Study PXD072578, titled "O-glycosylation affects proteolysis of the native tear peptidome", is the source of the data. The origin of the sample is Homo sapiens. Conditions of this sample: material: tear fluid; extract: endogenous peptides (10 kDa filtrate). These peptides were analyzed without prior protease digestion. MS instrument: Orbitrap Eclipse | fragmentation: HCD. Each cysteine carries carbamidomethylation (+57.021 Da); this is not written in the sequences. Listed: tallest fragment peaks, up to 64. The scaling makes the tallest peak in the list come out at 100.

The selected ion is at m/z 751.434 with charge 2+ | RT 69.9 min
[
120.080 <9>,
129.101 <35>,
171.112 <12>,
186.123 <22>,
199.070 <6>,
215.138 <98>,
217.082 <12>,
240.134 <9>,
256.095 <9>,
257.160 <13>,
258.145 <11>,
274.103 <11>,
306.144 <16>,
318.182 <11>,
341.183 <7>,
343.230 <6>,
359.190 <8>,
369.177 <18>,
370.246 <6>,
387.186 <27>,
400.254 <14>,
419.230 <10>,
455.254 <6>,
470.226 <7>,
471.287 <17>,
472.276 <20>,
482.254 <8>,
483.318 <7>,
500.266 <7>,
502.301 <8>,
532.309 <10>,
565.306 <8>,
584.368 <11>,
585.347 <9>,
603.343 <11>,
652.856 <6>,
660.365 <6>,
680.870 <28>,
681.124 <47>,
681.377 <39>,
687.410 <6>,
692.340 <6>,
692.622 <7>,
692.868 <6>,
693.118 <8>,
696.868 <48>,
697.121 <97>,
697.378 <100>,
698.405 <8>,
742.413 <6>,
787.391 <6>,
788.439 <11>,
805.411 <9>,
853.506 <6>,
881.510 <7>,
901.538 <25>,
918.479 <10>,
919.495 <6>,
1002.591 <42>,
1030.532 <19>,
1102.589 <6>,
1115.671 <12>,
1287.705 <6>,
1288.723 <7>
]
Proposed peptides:
1. LGSEITGFLLAGKPV [99%]
Formula: C70H116N16O20
Matched intensity: 40%
Bonds covered: 11 of 14
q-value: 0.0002
Protein's organism: Homo sapiens
Labelled peaks:
- 215.138: y_2
- 1002.591: y_10
- 387.186: b_4
- 901.538: y_9
- 472.276: a_5
- 369.177: b_4-H2O
- 471.287: y_5
- 306.144: int(TGF)
- 400.254: y_4
- 257.160: int(AGK)
- 1115.671: y_11
- 171.112: b_2
- 274.103: int(GSE)
- 258.145: b_3
- 584.368: y_6
- 918.479: b_9
- 240.134: b_3-H2O
- 120.080: imm(F)
- 805.411: b_8
- 359.190: a_4
- 482.254: b_5-H2O
- 500.266: b_5
- 787.391: b_8-H2O
- 742.413: precursor-H2O(2+)
- 1102.589: b_11
- 1287.705: b_13
- 343.230: y_3